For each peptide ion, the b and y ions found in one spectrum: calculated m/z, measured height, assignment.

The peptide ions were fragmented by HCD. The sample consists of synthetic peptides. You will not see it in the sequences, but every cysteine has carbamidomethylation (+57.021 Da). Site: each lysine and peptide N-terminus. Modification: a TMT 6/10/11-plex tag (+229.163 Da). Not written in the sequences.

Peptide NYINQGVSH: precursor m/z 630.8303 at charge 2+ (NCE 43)
- 156.077, Intensität 100 (y1+)
- 243.109, Intensität 41 (y2+)
- 344.213, Intensität 33 (b1+)
- 399.199, Intensität 2 (y4+)
- 507.276, Intensität 69 (b2+)
- 620.361, Intensität 35 (b3+)
- 734.403, Intensität 30 (b4+)
- 862.462, Intensität 17 (b5+)
- 919.484, Intensität 28 (b6+)
- 1018.552, Intensität 2 (b7+)

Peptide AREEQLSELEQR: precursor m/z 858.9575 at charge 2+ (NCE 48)
- 175.119, Intensität 100 (y1+)
- 301.207, Intensität 32 (b1+)
- 303.178, Intensität 86 (y2+)
- 432.220, Intensität 5 (y3+)
- 457.308, Intensität 18 (b2+)
- 478.772, Intensität 12 (b6++)
- 522.288, Intensität 17 (b7++)
- 545.304, Intensität 18 (y4+)
- 586.351, Intensität 7 (b3+)
- 586.809, Intensität 17 (b8++)
- 674.347, Intensität 2 (y5+)
- 715.394, Intensität 31 (b4+)
- 761.379, Intensität 6 (y6+)
- 843.452, Intensität 13 (b5+)
- 874.463, Intensität 3 (y7+)
- 956.536, Intensität 3 (b6+)
- 1002.521, Intensität 5 (y8+)
- 1043.568, Intensität 4 (b7+)
- 1131.564, Intensität 3 (y9+)
- 1172.611, Intensität 10 (b8+)

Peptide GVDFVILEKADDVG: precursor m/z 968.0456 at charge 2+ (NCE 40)
- 287.192, Intensität 24 (b1+)
- 386.260, Intensität 16 (b2+)
- 501.287, Intensität 100 (b3+)
- 648.355, Intensität 45 (b4+)
- 730.450, Intensität 7 (b9++)
- 747.424, Intensität 46 (b5+)
- 823.482, Intensität 9 (b11++)
- 833.457, Intensität 7 (y6+)
- 860.508, Intensität 30 (b6+)
- 880.995, Intensität 12 (b12++)
- 962.499, Intensität 4 (y7+)
- 973.592, Intensität 12 (b7+)
- 1075.583, Intensität 9 (y8+)
- 1102.635, Intensität 8 (b8+)
- 1188.667, Intensität 4 (y9+)

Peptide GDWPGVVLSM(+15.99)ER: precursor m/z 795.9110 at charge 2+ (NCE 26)
- 175.119, Intensität 23 (y1+)
- 287.192, Intensität 5 (b1+)
- 304.162, Intensität 2 (y2+)
- 402.219, Intensität 100 (b2+)
- 538.229, Intensität 3 (y4+)
- 588.298, Intensität 41 (b3+)
- 651.313, Intensität 4 (y5+)
- 685.351, Intensität 2 (b4+)
- 742.372, Intensität 7 (b5+)
- 750.381, Intensität 15 (y6+)
- 841.441, Intensität 18 (b6+)
- 906.471, Intensität 3 (y8+)
- 940.509, Intensität 24 (b7+)
- 1003.524, Intensität 31 (y9+)
- 1053.593, Intensität 16 (b8+)
- 1140.625, Intensität 6 (b9+)
- 1189.603, Intensität 43 (y10+)
- 1287.661, Intensität 2 (b10+)
- 1416.703, Intensität 9 (b11+)

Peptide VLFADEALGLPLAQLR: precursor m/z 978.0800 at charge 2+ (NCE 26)
- 175.119, Intensität 28 (y1+)
- 288.203, Intensität 5 (y2+)
- 329.239, Intensität 100 (b1+)
- 416.262, Intensität 6 (y3+)
- 442.323, Intensität 72 (b2+)
- 487.299, Intensität 7 (y4+)
- 589.391, Intensität 37 (b3+)
- 600.383, Intensität 2 (y5+)
- 660.428, Intensität 20 (b4+)
- 697.436, Intensität 41 (y6+)
- 775.455, Intensität 44 (b5+)
- 810.520, Intensität 6 (y7+)
- 867.541, Intensität 27 (y8+)
- 904.498, Intensität 18 (b6+)
- 975.535, Intensität 17 (b7+)
- 1051.662, Intensität 12 (y10+)
- 1088.619, Intensität 14 (b8+)
- 1145.640, Intensität 13 (b9+)
- 1180.705, Intensität 21 (y11+)
- 1258.724, Intensität 14 (b10+)
- 1366.769, Intensität 9 (y13+)
- 1513.837, Intensität 5 (y14+)
- 1626.921, Intensität 3 (y15+)

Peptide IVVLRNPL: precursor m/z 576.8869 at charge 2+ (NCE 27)
- 229.155, Intensität 31 (y2+)
- 343.198, Intensität 11 (y3+)
- 343.254, Intensität 32 (b1+)
- 405.792, Intensität 33 (b5++)
- 442.323, Intensität 15 (b2+)
- 462.813, Intensität 100 (b6++)
- 511.340, Intensität 6 (b7++)
- 541.391, Intensität 11 (b3+)
- 612.383, Intensität 6 (y5+)
- 654.475, Intensität 7 (b4+)
- 711.451, Intensität 12 (y6+)
- 810.520, Intensität 41 (y7+)
- 924.619, Intensität 8 (b6+)